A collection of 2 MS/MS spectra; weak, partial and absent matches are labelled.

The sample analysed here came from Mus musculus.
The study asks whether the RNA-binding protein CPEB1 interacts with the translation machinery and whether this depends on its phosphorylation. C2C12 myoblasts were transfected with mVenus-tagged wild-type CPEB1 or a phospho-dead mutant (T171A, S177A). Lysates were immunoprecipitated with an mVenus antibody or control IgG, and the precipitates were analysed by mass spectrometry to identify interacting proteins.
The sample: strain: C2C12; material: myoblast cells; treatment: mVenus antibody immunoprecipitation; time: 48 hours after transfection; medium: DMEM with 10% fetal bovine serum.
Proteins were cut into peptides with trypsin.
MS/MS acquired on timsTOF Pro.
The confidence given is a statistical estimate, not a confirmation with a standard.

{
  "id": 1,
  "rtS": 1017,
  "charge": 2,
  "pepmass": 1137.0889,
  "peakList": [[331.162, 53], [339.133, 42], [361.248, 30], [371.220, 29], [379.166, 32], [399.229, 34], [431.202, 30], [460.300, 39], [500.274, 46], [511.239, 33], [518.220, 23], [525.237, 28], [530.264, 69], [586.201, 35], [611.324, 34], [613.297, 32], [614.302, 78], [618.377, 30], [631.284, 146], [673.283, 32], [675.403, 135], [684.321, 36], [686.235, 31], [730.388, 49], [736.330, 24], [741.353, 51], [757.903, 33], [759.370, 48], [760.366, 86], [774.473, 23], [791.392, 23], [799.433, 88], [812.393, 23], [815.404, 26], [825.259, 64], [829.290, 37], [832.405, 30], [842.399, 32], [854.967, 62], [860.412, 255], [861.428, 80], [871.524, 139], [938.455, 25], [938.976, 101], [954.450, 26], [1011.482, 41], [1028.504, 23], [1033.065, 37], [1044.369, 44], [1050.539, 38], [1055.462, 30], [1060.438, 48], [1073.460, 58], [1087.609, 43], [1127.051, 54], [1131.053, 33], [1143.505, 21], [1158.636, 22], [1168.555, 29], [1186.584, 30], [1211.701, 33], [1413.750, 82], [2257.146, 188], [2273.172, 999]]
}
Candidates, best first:
1. ADIVMTQTPASASEPVGGTVTIK - moderate, 75%
Measured neutral mass: 2272.163 Da
Peak labels:
- 331.162: int. TQT
- 361.248: y3
- 399.229: b4
- 530.264: b5
- 613.297: b6-H2O
- 618.377: y6
- 675.403: y7
- 741.353: b7-H2O
- 757.903: y16(2+)
- 759.370: b7
- 774.473: y8
- 842.399: b8-H2O
- 860.412: b8
- 871.524: y9
- 1011.482: b10-NH3
- 1028.504: b10
- 1087.609: y11
- 1158.636: y12
- 1168.555: b12-H2O
- 1186.584: b12
- 1413.750: y15
- 2273.172: parent

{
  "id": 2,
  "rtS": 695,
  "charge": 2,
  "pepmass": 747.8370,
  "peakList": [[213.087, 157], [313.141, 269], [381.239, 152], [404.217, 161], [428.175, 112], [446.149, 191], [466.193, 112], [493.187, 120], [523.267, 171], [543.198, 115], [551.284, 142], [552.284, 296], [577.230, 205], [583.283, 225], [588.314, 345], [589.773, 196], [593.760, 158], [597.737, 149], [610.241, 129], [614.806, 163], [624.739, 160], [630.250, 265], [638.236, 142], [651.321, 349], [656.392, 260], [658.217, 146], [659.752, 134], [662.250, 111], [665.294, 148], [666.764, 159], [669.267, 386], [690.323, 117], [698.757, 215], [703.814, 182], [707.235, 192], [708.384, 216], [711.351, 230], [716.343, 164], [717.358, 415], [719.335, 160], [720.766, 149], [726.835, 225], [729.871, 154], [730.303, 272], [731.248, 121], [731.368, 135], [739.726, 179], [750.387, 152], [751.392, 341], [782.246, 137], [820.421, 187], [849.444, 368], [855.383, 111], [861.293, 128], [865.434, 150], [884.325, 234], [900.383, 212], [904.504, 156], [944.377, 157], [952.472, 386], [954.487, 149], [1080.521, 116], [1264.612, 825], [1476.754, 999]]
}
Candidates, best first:
1. DDPSQSTNVFGEAK - moderate, 75%
Measured neutral mass: 1493.659 Da
Peak labels:
- 404.217: y4
- 543.198: b5
- 551.284: y5
- 690.323: y13(2+)
- 865.434: y8
- 944.377: b9
- 952.472: y9
- 1080.521: y10
- 1264.612: y12